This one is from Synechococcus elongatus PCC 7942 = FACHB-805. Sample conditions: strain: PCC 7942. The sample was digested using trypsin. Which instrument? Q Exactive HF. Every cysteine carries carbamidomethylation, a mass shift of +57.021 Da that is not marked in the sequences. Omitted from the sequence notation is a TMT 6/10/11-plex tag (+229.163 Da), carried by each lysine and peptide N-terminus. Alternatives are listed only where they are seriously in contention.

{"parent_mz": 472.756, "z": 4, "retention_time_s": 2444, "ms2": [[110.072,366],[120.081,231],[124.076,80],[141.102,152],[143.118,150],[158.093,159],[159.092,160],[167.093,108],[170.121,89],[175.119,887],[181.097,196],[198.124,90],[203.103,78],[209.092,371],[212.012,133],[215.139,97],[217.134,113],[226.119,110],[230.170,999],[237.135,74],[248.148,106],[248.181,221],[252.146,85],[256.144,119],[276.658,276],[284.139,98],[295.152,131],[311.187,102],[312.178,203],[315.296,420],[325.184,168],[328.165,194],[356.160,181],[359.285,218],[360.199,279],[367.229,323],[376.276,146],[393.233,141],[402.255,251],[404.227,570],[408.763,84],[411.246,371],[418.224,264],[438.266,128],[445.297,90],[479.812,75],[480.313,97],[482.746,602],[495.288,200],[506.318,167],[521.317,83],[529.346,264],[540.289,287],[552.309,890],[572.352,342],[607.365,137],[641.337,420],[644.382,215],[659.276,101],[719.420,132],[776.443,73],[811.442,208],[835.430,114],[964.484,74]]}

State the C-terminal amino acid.
Arginine (R)

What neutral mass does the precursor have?
A neutral mass of 1886.995 Da follows from (m/z − 1.00728) × 4.

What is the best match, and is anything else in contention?
#1 HAGGPWELGLTEVHR - 99%

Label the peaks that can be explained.
- 110.072: imm. H
- 158.093: y1-NH3
- 159.092: imm. W
- 175.119: y1
- 215.139: internal-LT
- 230.170: intact tag
- 237.135: internal-VH
- 248.148: b3++
- 252.146: y6+++
- 256.144: internal-PW-CO
- 276.658: b4++
- 284.139: internal-PW
- 295.152: y2-NH3
- 312.178: y2
- 325.184: b5++
- 367.229: b1
- 393.233: y3-H2O
- 411.246: y3
- 418.224: b6++
- 438.266: b2
- 482.746: b7++
- 495.288: b3
- 540.289: y4
- 552.309: b4
- 641.337: y5
- 811.442: y7
- 964.484: b7

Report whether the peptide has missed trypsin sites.
None present.

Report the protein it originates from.
glutamate synthase (ferredoxin) (Synpcc7942_0890, Q31PU9), residues 1094 to 1108; number of other genes with the same peptide: 1.

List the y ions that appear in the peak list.
y1, y2, y3, y4, y5, y6 and y7.